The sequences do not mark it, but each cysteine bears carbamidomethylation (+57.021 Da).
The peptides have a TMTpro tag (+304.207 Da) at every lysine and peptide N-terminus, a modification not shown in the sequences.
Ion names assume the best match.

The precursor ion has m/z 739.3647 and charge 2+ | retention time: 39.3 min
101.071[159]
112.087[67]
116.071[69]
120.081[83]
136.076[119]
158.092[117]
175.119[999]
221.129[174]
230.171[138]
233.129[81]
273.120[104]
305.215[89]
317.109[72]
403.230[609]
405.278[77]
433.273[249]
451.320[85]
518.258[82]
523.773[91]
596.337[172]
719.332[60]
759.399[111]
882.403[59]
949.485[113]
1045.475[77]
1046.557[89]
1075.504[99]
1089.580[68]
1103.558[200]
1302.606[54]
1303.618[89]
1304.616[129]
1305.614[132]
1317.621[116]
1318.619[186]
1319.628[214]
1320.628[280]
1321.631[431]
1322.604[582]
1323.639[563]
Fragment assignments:
- y1+, 175.119
- y3+, 403.230
- y4+, 518.258
- y6+, 719.332
- y7+, 882.403
- b1+, 433.273
- b2+, 596.337
- b3+, 759.399
- b6+, 1075.504
- b8+, 1303.618
- y1-NH3+, 158.092
- y2-NH3+, 273.120
- a1+, 405.278
- SND internal, 317.109
- imm(Q), 101.071
- imm(R-NH3), 112.087
- imm(Y), 136.076
- cleaved tag, 305.215
- b8+ isotope, 1304.616
- b8+ 2nd isotope, 1305.614
Candidate peptides: {"QYYSNDLDR": 0.99}
PTMs: only the fixed ones | Theoretical neutral mass: 1476.7170 Da | Precursor mass error: -1.4 ppm | Matched intensity: 49% | Bond coverage: 6 of 8 | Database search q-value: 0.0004

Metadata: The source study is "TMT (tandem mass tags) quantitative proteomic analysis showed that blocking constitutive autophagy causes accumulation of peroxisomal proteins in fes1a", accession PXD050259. The sample originates from Arabidopsis thaliana. The peptides come from proteins digested with trypsin. The spectra come from Q Exactive HF, and fragmentation was by HCD.